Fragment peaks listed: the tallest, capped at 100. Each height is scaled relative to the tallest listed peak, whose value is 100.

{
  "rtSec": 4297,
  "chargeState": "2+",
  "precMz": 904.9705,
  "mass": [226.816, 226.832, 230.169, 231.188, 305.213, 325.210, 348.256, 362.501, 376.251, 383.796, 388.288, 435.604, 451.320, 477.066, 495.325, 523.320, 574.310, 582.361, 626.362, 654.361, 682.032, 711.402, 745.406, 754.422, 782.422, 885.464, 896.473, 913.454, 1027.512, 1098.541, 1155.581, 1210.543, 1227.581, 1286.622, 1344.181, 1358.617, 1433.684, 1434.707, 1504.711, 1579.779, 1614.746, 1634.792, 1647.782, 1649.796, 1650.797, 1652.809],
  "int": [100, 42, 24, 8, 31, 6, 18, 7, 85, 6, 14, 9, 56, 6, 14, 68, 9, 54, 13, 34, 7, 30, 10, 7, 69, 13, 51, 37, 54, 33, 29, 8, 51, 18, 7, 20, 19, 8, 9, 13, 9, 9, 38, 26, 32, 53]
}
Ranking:
1. [+304.2071]-AFMQMNAEMK[+304.2071] (near certain)
Modified residues: a TMTpro tag on the N-terminus and a TMTpro tag on K10; Monoisotopic mass: 1807.9280 Da; Precursor mass error: -0.9 ppm; Explained intensity: 55%; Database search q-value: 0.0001; Neutral mass: 1807.926 Da; Order not shown by the fragments: N6-A7
Fragment ions: b1 at 376.251; b4 at 782.422; b2 at 523.320; y1 at 451.320; y2 at 582.361; b8 at 1227.581; b5 at 913.454; b3 at 654.361; b7 at 1098.541; intact tag at 305.213; y3 at 711.402; y7 at 1155.581; b9 at 1358.617; y9 at 1433.684; y8 at 1286.622; a1 at 348.256; a2 at 495.325; a5 at 885.464; a3 at 626.362; a4 at 754.422

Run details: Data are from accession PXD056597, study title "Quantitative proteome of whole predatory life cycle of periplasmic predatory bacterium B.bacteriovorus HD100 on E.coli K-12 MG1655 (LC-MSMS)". Taxonomy: Bdellovibrio bacteriovorus HD100. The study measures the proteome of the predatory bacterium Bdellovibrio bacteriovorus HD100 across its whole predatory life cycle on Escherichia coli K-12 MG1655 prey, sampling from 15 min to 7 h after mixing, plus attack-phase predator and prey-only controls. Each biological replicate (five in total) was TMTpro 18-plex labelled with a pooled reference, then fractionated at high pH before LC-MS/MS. The sample: strain: HD100 and K-12 MG1655; material: cell pellet; genotype: wild type; medium: Ca/HEPES buffer. Proteins were subjected to digestion with trypsin. Instrument | Orbitrap Fusion Lumos.